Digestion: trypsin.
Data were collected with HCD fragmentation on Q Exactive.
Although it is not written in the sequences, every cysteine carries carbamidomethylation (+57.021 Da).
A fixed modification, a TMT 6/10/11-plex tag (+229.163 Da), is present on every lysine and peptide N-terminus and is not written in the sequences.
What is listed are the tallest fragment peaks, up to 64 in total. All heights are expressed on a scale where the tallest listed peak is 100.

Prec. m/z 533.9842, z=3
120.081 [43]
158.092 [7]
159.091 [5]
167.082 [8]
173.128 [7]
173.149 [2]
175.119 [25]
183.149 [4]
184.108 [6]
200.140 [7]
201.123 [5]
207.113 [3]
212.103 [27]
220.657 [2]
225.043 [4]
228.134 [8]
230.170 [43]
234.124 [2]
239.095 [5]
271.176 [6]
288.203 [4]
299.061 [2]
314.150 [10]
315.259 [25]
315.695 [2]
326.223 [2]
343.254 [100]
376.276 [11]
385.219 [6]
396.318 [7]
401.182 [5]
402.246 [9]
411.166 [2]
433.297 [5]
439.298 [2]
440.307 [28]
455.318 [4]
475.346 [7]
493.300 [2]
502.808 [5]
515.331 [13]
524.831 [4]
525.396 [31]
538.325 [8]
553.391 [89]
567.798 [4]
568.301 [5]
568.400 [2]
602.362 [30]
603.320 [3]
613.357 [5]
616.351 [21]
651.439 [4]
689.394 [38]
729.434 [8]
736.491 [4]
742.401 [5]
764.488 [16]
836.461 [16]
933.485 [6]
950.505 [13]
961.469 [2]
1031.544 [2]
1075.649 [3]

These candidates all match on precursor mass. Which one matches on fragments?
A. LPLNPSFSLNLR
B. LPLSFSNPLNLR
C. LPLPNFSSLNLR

Best fit: C
The b and y ion matches total 10 for A, 7 for B and 12 for C.

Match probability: 99%
Peak assignments: y1 at 175.119; y2 at 288.203; y3 at 402.246; y4 at 515.331; y5 at 602.362; y6 at 689.394; y7 at 836.461; y8 at 950.505; b1 at 343.254; b2 at 440.307; b3 at 553.391; b5 at 764.488; y1-NH3 at 158.092; y2-NH3 at 271.176; y3-NH3 at 385.219; y8-NH3 at 933.485; a1 at 315.259; a3 at 525.396; a5 at 736.491; internal-SL-CO at 173.128; internal-PN-CO at 184.108; internal-LN-CO at 200.140; internal-SL at 201.123; internal-PN at 212.103; internal-LN at 228.134; Imm-F at 120.081; intact tag at 230.170